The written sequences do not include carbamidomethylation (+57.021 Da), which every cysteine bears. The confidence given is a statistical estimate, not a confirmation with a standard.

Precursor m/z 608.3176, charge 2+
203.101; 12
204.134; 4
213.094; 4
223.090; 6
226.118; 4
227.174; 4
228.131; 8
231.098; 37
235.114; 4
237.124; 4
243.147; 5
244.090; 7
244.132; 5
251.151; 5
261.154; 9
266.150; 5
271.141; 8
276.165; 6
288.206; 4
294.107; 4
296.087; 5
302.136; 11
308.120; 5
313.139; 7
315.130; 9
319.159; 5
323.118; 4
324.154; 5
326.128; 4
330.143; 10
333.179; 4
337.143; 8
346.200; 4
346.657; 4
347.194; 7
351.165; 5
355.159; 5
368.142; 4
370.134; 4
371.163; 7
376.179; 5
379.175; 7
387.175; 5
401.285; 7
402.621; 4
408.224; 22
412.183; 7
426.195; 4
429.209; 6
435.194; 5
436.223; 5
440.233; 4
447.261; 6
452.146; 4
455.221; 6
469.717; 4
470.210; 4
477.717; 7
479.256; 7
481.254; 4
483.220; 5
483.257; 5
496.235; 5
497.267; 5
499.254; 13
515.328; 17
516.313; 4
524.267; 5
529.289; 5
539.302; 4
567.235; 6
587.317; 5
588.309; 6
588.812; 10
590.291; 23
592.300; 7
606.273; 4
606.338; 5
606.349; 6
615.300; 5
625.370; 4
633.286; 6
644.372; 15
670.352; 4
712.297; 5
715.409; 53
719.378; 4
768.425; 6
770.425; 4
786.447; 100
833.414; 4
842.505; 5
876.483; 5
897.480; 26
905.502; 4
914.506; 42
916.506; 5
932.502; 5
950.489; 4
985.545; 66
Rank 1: TEAQAAENLIR
P(correct): 99%
Chemical formula: C50H86N16O19 | Calculated monoisotopic mass: 1214.6255 Da | Precursor error: -4.0 ppm | Share of listed intensity explained: 47% | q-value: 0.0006 | Measured neutral mass: 1214.621 Da | Residues whose order the peaks leave open: T1-E2, I10-R11
Assigned peaks: 786.447 y7, 985.545 y9, 715.409 y6, 914.506 y8, 231.098 b2, 897.480 y8-NH3, 515.328 y4, 644.372 y5, 203.101 a2, 302.136 b3, 315.130 int. AEN, 271.141 int. AQA, 412.183 b4-H2O, 401.285 y3, 483.220 b5-H2O, 288.206 y2, 227.174 int. LI

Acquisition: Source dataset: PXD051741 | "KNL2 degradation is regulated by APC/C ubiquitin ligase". Source organism: Arabidopsis thaliana. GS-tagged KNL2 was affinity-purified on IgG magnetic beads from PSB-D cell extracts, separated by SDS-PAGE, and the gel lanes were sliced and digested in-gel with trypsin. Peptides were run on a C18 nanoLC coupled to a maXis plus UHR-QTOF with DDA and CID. Conditions of this sample: extract: IgG bead affinity purification, in-gel tryptic digest. Digestion of the proteins employed trypsin. Data acquired on maXis.